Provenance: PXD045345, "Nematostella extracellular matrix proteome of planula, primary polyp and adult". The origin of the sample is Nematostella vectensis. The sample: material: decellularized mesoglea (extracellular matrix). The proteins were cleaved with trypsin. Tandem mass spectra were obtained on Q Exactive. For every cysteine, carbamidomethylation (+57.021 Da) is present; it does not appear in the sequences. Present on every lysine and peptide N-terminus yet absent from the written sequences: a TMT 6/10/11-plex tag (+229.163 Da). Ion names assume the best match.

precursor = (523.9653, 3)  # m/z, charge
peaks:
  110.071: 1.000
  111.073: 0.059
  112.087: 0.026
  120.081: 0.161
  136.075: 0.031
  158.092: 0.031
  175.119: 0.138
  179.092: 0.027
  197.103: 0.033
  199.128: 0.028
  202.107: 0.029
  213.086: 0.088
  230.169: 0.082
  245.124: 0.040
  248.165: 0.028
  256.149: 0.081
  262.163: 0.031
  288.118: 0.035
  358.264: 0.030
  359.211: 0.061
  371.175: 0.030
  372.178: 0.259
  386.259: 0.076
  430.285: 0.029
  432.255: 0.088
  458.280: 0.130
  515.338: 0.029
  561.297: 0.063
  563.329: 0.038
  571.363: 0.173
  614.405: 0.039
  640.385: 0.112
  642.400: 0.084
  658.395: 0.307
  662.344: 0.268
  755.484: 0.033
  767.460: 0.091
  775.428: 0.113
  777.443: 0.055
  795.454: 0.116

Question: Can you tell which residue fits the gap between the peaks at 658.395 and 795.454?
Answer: The observed gap, 137.059, agrees with the residue mass of histidine (H), 137.059.

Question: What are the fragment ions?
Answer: imm. H 110.07; imm. H isotope 111.07; imm. R-NH3 112.09; y1-NH3 158.09; y1 175.12; tag ion 230.17; y2-NH3 245.12; internal TEG 288.12; b1 359.21; a2 430.29; y4 432.26; b2 458.28; y5 561.30; b3 571.36; b4-H2O 640.39; b4 658.40; y6 662.34; a5 767.46; y7 775.43; b5-H2O 777.44; b5 795.45

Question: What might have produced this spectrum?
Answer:
1. EVLSHITEGISR - very strong

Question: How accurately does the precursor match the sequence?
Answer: theoretical_mz=523.9648; error=+1.0 ppm.

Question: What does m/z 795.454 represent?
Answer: m/z 795.454, ion b5, the first 5 residues (EVLSH), charge 1+.

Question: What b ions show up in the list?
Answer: b1, b2, b3, b4 and b5.

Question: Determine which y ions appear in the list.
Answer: y1, y4, y5, y6 and y7.